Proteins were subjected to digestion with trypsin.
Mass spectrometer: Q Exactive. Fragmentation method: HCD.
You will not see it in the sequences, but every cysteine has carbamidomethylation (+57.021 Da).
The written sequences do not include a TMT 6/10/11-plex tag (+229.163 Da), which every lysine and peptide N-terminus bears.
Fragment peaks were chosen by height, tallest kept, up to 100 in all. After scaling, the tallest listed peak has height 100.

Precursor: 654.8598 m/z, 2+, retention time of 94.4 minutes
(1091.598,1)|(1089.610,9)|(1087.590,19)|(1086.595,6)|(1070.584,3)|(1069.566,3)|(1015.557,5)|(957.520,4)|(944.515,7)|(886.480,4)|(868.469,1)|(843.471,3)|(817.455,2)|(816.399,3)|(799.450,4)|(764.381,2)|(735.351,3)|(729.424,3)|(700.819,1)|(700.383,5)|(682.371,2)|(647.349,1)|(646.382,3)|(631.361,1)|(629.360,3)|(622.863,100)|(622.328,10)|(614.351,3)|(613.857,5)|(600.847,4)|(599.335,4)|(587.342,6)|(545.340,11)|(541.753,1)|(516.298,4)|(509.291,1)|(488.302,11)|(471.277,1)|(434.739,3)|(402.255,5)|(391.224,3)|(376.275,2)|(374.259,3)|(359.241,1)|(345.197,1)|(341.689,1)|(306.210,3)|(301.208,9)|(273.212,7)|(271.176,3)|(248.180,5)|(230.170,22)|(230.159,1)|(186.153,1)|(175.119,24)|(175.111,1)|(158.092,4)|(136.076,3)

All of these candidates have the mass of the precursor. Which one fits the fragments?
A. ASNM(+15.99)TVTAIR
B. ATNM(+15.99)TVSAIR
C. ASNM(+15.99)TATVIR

Candidate B, ATNM(+15.99)TVSAIR.

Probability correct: 99%
Annotation: y1-NH3 158.092, y1 175.119, whole tag 230.170, y2-NH3 271.176, a1 273.212, b1 301.208, y3 359.241, a2 374.259, b2 402.255, a3 488.302, b3 516.298, y5 545.340, b4-CH4SO 599.335, parent-CH4SO++ 622.863, y6-NH3 629.360, y6 646.382, b5-CH4SO 700.383, y7-CH4SO 729.424, b5 764.381, b6-CH4SO 799.450, y8-CH4SO 843.471, b7-CH4SO 886.480, y9-CH4SO 944.515, b8-CH4SO 957.520